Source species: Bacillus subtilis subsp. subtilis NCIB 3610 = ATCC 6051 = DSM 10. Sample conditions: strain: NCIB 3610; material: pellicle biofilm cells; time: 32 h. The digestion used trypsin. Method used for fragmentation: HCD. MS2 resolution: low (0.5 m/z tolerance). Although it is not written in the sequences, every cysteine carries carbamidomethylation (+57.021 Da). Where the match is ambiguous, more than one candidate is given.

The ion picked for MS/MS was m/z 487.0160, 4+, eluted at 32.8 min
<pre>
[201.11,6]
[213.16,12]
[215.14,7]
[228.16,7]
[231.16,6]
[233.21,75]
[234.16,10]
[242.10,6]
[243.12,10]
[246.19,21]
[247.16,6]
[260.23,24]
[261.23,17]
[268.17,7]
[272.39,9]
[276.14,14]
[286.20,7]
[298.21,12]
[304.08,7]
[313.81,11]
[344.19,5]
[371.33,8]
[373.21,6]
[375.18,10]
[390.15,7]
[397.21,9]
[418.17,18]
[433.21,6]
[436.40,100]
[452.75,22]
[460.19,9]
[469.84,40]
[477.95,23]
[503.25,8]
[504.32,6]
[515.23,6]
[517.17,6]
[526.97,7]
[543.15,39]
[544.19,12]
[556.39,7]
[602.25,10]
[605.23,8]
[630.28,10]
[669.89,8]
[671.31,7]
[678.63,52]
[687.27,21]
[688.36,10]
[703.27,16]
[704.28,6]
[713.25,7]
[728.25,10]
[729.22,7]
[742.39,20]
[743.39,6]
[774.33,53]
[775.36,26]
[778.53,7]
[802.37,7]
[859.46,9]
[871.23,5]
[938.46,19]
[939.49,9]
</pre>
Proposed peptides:
* FIETVGT(-18.01)YNPVAKPAEVK	uncertain
* FIET(-18.01)VGTYNPVAKPAEVK	outside chance
Protein match: Small ribosomal subunit protein bS16 (rpsP, P21474) | Protein positions: 33-50 | Taxon: Bacillus subtilis
Peaks accounted for, assuming the first: {"y_2-H2O": 228.16, "a_2": 233.21, "b_2-H2O": 243.12, "y_2": 246.19, "y_5(2+)": 272.39, "y_9(3+)": 313.81, "y_3": 375.18, "b_3": 390.15, "y_13(3+)": 452.75, "y_9(2+)": 469.84, "y_10(2+)": 526.97, "y_5": 543.15, "y_5 iso1": 544.19, "b_11(2+)": 602.25, "y_6": 671.31, "y_13(2+)": 678.63, "y_14(2+)": 728.25, "y_7": 742.39, "y_7 iso1": 743.39, "y_15(2+)": 778.53, "y_9": 938.46, "y_9 iso1": 939.49}